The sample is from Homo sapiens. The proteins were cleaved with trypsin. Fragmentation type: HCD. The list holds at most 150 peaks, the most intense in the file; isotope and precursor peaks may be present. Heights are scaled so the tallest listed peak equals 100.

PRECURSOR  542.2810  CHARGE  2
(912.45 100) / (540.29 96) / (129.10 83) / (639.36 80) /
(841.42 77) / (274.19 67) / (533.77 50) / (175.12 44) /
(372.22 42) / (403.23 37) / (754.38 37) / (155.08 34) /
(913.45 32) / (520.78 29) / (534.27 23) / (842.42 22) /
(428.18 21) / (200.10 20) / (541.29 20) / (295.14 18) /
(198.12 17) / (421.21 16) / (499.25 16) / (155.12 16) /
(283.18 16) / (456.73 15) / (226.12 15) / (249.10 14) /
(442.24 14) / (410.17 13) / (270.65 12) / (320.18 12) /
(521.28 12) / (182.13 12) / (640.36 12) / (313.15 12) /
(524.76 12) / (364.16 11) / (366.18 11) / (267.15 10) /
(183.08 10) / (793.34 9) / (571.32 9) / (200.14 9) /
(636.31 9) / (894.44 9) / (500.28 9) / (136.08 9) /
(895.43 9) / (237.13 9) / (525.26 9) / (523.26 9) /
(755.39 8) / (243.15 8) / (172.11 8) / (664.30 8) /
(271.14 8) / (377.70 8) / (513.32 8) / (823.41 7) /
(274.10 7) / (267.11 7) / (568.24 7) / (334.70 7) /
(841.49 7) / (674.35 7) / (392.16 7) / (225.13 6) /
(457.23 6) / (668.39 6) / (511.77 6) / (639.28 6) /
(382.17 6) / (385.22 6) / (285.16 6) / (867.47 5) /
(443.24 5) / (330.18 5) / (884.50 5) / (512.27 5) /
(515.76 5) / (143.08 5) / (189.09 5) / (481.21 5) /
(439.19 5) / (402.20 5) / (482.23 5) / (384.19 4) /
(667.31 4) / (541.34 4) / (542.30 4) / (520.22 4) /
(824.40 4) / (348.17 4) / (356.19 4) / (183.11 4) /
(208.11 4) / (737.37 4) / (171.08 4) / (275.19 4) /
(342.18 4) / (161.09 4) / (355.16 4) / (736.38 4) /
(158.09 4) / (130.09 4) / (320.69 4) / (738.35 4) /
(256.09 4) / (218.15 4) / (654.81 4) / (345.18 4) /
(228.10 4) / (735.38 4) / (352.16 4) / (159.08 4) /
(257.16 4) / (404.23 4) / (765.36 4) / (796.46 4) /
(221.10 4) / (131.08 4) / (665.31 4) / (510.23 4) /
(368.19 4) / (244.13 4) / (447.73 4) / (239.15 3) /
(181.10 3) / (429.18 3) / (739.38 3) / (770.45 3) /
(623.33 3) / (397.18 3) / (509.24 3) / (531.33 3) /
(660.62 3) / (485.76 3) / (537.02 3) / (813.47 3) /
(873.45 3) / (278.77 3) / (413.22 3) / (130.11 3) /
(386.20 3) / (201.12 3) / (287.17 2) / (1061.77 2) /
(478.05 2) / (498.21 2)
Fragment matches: 175.12 y1 | 274.19 y2 | 403.23 y3 | 540.29 y4 | 270.65 y4++ | 639.36 y5 | 320.18 y5++ | 754.38 y6 | 377.70 y6++ | 841.42 y7 | 421.21 y7++ | 912.45 y8 | 456.73 y8++ | 172.11 b1 | 243.15 b2 | 330.18 b3 | 158.09 y1-NH3 | 257.16 y2-NH3 | 385.22 y3-H2O | 386.20 y3-NH3 | 523.26 y4-NH3 | 736.38 y6-H2O | 894.44 y8-H2O | 447.73 y8-H2O++ | 225.13 b2-H2O | 226.12 b2-NH3 | 313.15 b3-NH3 | 428.18 b4-NH3 | 664.30 b6-NH3 | 793.34 b7-NH3 | 397.18 b7-NH3++ | 533.77 prec-NH3++ | 131.08 internal-AS-CO | 159.08 internal-AS | 237.13 internal-VH | 249.10 internal-HE-H2O | 256.09 internal-ASD-H2O | 267.11 internal-HE | 274.10 internal-ASD | 348.17 internal-VHE-H2O | 352.16 internal-DVH | 366.18 internal-VHE | 439.19 internal-SDVH | 481.21 internal-DVHE | 275.19 y2 isotope | 320.69 y5++ isotope | 404.23 y3 isotope | 429.18 b4-NH3 isotope | 457.23 y8++ isotope | 534.27 prec-NH3++ isotope | 541.29 y4 isotope | 640.36 y5 isotope | 665.31 b6-NH3 isotope | 755.39 y6 isotope | 842.42 y7 isotope | 913.45 y8 isotope
Top hit: [Carbamyl]-KASDVHEVR
Conf.: 0.99
Could also be: nothing close
Modifications: carbamylation on the N-terminus
Monoisotopic mass: 1082.5469 Da
Error: +0.5 ppm
Share of listed intensity explained: 57%
Bonds covered: 8 of 8
Source protein: Pyruvate kinase PKM (PKM, P14618)
Neutral mass: 1082.547 Da
Residues the ladder does not order: none